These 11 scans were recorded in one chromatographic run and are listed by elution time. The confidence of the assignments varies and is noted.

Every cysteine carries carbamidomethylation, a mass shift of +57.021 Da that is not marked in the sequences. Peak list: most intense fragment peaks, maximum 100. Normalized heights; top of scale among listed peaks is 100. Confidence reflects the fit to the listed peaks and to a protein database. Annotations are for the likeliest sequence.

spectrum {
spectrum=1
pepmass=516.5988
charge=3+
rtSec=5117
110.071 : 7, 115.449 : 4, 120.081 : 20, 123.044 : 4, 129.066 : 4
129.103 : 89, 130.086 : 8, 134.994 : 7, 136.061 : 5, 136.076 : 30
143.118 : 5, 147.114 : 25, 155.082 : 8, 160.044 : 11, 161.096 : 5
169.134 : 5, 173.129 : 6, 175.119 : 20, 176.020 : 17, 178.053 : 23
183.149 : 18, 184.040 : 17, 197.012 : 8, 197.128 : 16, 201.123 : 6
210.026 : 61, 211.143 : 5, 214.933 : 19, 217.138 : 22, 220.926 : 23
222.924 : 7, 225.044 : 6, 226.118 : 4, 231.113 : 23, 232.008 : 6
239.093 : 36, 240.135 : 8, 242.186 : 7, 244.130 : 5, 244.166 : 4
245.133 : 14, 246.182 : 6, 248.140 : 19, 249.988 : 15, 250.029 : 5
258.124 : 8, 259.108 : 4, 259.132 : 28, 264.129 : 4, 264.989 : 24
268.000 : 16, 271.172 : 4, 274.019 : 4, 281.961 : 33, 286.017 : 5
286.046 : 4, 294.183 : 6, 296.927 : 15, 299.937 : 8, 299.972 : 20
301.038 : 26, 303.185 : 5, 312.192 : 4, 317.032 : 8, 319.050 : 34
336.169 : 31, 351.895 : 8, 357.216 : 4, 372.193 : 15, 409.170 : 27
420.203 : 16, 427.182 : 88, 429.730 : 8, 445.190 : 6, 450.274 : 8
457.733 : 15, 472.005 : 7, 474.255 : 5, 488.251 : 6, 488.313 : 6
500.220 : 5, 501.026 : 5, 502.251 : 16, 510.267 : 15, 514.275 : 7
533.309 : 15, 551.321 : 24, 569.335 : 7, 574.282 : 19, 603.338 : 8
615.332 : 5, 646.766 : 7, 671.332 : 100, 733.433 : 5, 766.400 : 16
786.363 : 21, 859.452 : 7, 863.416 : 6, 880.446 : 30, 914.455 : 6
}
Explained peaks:
  120.081 imm. F
  175.119 y1
  248.140 a2
  258.124 b2-H2O
  259.108 b2-NH3
  259.132 y5(2+)
  336.169 y7(2+)
  357.216 int. IKD
  372.193 b3-NH3
  420.203 y4
  429.730 b7-H2O(2+)
  457.733 y9(2+)
  502.251 b4-H2O
  510.267 precursor-H2O(3+)
  514.275 y10(2+)
  574.282 y6
  615.332 b5-H2O
  671.332 y7
  786.363 y8
  859.452 b7-NH3
  914.455 y9
Leading candidate: QFIMIKDPGPGGMR at M+1, fairly confident, 90%
Calculated monoisotopic mass: 1545.7796 Da

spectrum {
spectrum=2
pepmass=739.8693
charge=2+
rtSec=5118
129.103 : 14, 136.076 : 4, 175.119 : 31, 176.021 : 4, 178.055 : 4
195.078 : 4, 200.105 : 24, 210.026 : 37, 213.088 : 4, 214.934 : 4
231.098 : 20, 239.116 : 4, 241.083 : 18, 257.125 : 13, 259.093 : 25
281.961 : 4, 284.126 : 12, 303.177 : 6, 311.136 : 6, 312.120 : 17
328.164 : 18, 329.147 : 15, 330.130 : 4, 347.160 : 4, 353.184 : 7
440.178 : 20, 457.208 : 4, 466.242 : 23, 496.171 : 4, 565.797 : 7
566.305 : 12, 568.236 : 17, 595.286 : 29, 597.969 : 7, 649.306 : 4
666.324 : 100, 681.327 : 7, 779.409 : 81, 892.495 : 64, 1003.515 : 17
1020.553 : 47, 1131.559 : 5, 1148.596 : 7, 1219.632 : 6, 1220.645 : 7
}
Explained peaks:
  136.076 imm. Y
  175.119 y1
  200.105 int. AQ
  231.098 a2
  241.083 b2-H2O
  257.125 int. QQ
  259.093 b2
  303.177 y2
  311.136 int. EAQ-H2O
  312.120 b3-H2O
  328.164 int. AQQ
  329.147 int. EAQ
  330.130 b3
  440.178 b4-H2O
  457.208 int. EAQQ
  466.242 y3
  565.797 y9-H2O(2+)
  568.236 b5-H2O
  595.286 y4
  649.306 y5-NH3
  666.324 y5
  681.327 b6-H2O
  779.409 y6
  892.495 y7
  1003.515 y8-NH3
  1020.553 y8
  1148.596 y9
  1219.632 y10
  1220.645 y10 13C
Leading candidate: EEAQQLLAEYQR at M+1, confident, 99%
Calculated monoisotopic mass: 1476.7209 Da

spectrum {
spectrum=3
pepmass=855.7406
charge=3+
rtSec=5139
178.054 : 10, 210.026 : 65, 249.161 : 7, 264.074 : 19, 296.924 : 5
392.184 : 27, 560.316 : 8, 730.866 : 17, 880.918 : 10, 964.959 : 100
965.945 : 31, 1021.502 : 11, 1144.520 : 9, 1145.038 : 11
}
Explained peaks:
  249.161 a2
  392.184 b3
  560.316 y5
  730.866 y14(2+)
  880.918 y18(2+)
  964.959 y20(2+)
  1021.502 y21(2+)
  1144.520 y23(2+)
Leading candidate: LYDMLPAGAGDSSEGRTPADNATVR at M+1, fairly confident, 90%
Calculated monoisotopic mass: 2563.1973 Da

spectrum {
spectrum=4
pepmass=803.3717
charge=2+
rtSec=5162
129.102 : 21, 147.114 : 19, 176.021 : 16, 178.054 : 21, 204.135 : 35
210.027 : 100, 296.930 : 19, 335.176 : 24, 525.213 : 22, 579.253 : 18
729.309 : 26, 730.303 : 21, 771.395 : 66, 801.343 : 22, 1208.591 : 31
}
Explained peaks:
  129.102 y1-H2O
  147.114 y1
  204.135 y2
  335.176 y3
  525.213 b6
  729.309 b8
Leading candidate: DGSHGAGFAPGMALMGK at M+2, fairly confident, 90%
Calculated monoisotopic mass: 1602.7283 Da

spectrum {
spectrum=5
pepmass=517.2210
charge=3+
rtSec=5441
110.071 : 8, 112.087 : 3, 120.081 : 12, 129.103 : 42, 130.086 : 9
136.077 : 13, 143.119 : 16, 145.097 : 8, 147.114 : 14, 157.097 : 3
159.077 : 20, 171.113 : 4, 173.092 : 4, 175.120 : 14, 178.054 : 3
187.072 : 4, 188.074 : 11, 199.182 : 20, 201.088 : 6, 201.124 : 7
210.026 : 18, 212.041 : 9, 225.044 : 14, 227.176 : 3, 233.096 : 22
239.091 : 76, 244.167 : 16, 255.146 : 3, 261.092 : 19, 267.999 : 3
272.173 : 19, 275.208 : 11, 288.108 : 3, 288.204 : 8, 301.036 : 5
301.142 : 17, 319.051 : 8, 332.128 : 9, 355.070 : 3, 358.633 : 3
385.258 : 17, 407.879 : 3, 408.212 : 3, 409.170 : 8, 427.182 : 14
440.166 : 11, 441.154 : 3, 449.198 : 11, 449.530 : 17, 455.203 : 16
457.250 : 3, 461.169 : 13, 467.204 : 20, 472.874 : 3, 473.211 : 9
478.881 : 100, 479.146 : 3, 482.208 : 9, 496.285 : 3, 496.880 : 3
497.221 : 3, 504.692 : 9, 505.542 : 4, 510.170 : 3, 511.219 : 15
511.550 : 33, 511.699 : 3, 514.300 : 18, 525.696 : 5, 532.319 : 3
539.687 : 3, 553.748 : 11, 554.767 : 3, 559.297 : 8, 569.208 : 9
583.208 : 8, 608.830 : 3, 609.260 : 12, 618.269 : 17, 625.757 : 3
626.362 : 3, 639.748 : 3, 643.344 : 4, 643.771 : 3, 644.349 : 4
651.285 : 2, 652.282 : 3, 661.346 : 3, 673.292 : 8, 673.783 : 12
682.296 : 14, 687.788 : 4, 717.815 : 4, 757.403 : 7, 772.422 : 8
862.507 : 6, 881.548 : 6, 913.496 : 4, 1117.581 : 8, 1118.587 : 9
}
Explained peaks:
  112.087 imm. R-NH3
  136.077 imm. Y
  159.077 a2
  175.120 y1
  187.072 b2
  255.146 y2-NH3
  272.173 y2
  385.258 y3
  455.203 y10(3+)
  478.881 y11(3+)
  496.285 y4-H2O
  511.219 precursor-H2O(3+)
  511.550 precursor-NH3(3+)
  514.300 y4
  553.748 y8(2+)
  609.260 y9-H2O(2+)
  618.269 y9(2+)
  673.292 y10-H2O(2+)
  673.783 y10-NH3(2+)
  682.296 y10(2+)
  717.815 y11(2+)
Leading candidate: DAQEVYYEELPR and a calcium ion in place of two protons (+37.947 Da), position not fixed by the fragments, fairly confident, 90%

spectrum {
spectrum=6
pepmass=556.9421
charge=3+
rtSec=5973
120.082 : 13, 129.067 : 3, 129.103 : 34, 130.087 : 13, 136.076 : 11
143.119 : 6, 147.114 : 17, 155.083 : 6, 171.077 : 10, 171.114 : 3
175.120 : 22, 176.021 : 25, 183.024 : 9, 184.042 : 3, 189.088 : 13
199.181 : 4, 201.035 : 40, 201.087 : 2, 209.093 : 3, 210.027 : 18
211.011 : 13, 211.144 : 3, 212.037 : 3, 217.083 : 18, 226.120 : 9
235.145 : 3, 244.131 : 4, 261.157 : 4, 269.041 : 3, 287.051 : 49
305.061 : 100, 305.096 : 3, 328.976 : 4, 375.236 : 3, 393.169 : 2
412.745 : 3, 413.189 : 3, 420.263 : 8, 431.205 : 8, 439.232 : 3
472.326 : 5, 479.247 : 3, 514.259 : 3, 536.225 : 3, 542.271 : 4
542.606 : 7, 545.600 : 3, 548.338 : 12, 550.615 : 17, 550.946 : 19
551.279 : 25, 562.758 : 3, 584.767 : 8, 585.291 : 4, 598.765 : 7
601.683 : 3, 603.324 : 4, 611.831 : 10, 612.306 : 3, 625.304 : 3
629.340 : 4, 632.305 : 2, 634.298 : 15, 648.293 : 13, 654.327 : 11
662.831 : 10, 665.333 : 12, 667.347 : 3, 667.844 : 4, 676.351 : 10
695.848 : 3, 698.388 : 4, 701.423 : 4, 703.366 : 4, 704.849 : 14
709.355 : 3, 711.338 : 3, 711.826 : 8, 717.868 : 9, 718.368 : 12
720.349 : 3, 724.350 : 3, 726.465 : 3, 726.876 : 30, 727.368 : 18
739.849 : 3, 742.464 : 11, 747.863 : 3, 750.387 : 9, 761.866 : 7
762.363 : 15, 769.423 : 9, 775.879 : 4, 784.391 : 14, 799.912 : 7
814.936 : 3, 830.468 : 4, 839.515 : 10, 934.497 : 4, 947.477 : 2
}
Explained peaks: nothing assigned
Leading candidate: unassigned

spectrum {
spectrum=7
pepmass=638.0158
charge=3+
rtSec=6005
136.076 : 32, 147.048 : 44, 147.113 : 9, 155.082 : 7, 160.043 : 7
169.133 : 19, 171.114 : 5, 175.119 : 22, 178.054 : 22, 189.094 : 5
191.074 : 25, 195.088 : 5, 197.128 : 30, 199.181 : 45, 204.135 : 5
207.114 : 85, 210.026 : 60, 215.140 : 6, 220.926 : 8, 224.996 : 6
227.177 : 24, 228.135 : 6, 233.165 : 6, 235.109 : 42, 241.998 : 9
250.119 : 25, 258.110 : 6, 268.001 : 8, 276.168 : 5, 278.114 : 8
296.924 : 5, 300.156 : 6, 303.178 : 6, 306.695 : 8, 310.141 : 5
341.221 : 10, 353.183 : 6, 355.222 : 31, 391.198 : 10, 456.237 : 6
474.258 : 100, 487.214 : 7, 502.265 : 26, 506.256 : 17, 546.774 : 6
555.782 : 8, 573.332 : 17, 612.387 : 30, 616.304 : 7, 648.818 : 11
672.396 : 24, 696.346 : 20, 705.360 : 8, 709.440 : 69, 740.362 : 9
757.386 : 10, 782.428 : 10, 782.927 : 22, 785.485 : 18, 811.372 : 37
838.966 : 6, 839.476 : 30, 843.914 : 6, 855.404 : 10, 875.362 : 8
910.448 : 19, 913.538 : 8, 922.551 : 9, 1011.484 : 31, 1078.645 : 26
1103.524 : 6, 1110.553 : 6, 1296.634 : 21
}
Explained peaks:
  136.076 imm. Y
  175.119 y1
  207.114 a2
  235.109 b2
  303.178 y2
  306.695 y5(2+)
  341.221 int. VIQ
  355.222 y6(2+)
  612.387 y5
  696.346 b7
  709.440 y6
  782.428 y15(2+)
  782.927 y15(2+) 13C
  838.966 y16(2+)
  922.551 y8
  1078.645 y10
  1103.524 b11
Leading candidate: SFIGAGYHGVNVPPVIQR at M+1, confident, 99%
Calculated monoisotopic mass: 1910.0163 Da

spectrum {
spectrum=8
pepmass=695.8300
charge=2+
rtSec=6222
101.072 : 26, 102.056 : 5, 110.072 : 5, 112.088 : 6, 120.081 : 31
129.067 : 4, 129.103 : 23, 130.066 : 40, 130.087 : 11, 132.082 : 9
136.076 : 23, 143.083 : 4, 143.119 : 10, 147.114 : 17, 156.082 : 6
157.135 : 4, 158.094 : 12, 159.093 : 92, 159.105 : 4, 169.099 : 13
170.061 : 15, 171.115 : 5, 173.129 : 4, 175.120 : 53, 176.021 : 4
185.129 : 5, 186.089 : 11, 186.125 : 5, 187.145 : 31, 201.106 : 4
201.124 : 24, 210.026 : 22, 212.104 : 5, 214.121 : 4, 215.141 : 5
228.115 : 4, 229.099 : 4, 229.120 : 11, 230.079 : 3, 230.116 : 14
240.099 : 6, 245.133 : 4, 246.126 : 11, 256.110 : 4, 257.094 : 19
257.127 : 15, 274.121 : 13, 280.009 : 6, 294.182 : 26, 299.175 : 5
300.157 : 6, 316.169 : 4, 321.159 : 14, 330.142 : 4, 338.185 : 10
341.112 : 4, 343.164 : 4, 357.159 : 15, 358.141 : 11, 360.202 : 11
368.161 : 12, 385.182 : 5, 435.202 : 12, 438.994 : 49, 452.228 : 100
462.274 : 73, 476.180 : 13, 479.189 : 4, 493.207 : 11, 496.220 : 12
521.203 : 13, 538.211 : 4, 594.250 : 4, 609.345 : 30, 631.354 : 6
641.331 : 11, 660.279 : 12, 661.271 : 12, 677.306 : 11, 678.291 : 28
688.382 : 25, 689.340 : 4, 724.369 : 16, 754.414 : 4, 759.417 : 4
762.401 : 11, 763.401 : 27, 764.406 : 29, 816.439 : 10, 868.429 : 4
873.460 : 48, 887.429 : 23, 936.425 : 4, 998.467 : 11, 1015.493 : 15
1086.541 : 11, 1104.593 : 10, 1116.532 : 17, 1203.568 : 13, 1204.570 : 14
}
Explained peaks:
  101.072 imm. Q
  120.081 imm. F
  129.103 y1-H2O
  130.087 y1-NH3
  136.076 imm. Y
  147.114 y1
  159.093 imm. W
  246.126 a2
  256.110 b2-H2O
  274.121 b2
  294.182 y2
  316.169 int. FPA
  357.159 b3-H2O
  462.274 y4
  609.345 y5
  724.369 y6
  887.429 y7
  998.467 y8-NH3
  1015.493 y8
  1116.532 y9
  1203.568 y10
  1204.570 y10 13C
Leading candidate: WSTQYDFPAFK at M+1, confident, 99%
Calculated monoisotopic mass: 1388.6401 Da

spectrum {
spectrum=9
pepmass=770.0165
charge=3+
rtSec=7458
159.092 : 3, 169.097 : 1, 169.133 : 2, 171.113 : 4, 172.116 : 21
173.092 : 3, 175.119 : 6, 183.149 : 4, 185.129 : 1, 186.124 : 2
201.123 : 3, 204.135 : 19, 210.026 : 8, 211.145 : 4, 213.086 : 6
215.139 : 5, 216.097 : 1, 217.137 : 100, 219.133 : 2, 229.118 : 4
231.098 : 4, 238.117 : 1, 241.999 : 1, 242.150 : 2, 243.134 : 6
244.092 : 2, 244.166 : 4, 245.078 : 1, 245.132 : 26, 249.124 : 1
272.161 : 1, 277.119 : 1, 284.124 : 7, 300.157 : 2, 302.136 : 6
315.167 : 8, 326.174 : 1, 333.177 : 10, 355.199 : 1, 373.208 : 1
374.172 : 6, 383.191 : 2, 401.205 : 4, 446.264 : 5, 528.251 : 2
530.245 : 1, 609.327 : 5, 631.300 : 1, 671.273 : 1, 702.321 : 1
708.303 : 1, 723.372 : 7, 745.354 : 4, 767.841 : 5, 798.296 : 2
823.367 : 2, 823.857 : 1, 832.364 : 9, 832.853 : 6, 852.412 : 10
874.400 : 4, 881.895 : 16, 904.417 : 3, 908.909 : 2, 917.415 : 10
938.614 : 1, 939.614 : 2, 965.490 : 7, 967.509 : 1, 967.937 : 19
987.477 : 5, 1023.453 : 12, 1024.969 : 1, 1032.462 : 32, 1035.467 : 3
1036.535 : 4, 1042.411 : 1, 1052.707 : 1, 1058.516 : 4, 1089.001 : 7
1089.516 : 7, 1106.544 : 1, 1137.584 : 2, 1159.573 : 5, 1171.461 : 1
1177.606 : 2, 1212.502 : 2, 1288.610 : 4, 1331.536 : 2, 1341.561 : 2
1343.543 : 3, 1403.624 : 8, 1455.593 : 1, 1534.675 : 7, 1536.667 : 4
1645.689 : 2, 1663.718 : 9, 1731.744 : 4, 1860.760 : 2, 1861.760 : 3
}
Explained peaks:
  171.113 int. AV
  173.092 int. TA
  185.129 int. AL
  186.124 y2-H2O
  201.123 int. VE-CO
  204.135 y2
  213.086 int. ET-H2O
  215.139 int. IE-CO
  216.097 int. EN-CO
  217.137 a2
  229.118 int. VE
  231.098 int. ET
  243.134 int. IE
  244.092 int. EN
  245.132 b2
  272.161 int. TAV
  284.124 int. ETA-H2O
  300.157 int. AVE
  302.136 int. ETA
  315.167 y3-H2O
  333.177 y3
  374.172 b3
  401.205 int. ETAV
  446.264 y4
  528.251 b5-H2O
  609.327 y5
  702.321 y12(2+)
  723.372 y6
  767.841 y13(2+)
  823.367 y14-H2O(2+)
  823.857 y14-NH3(2+)
  832.364 y14(2+)
  852.412 y7
  881.895 y15(2+)
  908.909 y16-NH3(2+)
  917.415 y16(2+)
  965.490 y8
  967.937 y17(2+)
  1023.453 y18-H2O(2+)
  1032.462 y18(2+)
  1036.535 y9
  1089.001 y19(2+)
  1137.584 y10
  1171.461 b10
  1288.610 y11
  1343.543 b12
  1403.624 y12
  1534.675 y13
  1645.689 y14-H2O
  1663.718 y14
Leading candidate: MIETAVEMDETALENYLEGK plus a sodium ion in place of a proton (+21.982 Da), site not determined, fairly confident, 90%

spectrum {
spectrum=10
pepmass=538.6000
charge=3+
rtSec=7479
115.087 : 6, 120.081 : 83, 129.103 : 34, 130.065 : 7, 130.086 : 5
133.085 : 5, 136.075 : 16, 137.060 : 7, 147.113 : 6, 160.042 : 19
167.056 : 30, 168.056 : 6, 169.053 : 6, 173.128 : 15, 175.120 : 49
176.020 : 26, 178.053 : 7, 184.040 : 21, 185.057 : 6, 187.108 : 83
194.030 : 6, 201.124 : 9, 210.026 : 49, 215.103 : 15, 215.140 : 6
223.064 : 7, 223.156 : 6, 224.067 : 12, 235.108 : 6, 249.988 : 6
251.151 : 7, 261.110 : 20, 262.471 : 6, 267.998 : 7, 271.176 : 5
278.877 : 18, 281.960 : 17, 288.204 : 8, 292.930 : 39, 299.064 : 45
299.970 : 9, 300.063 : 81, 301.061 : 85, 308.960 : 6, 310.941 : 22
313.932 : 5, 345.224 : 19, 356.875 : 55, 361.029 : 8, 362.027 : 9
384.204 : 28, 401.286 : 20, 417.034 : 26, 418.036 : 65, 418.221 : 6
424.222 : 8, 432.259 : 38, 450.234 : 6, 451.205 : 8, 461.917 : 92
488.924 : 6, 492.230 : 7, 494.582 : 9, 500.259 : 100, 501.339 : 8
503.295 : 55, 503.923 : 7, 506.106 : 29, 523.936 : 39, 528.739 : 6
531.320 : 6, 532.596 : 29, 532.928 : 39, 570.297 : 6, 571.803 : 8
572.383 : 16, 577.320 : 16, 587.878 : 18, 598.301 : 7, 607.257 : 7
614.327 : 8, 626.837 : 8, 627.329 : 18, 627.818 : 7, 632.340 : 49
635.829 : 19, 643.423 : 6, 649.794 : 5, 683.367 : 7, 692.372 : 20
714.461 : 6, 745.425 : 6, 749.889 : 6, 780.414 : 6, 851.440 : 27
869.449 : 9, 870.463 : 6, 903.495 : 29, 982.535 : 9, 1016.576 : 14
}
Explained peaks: nothing assigned
Leading candidate: unidentified

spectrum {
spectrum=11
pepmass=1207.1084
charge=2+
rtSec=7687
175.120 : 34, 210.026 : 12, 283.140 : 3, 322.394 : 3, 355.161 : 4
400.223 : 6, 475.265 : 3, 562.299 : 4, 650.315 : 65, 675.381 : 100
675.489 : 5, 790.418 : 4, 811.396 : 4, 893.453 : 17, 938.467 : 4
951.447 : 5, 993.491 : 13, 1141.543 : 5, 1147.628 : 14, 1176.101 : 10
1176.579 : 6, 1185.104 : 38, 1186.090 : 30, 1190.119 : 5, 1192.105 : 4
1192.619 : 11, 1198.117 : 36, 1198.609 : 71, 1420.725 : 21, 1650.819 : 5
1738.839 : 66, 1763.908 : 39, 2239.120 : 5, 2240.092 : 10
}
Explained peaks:
  175.120 y1
  283.140 b4-H2O
  400.223 b5
  475.265 y5
  562.299 y6
  650.315 b7
  675.381 y7
  790.418 y8
  993.491 b10
  1147.628 y11
  1198.117 precursor-H2O(2+)
  1198.609 precursor-NH3(2+)
  1420.725 y13
  1650.819 y15
  1738.839 b16
  1763.908 y16
  2239.120 b22
Leading candidate: GGVSVIDLTELCPIFDISGTAAR with a sodium ion in place of a proton (+21.982 Da) (unlocalised), tentative, 40%

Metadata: The protease here was trypsin. Acquisition instrument: Q Exactive.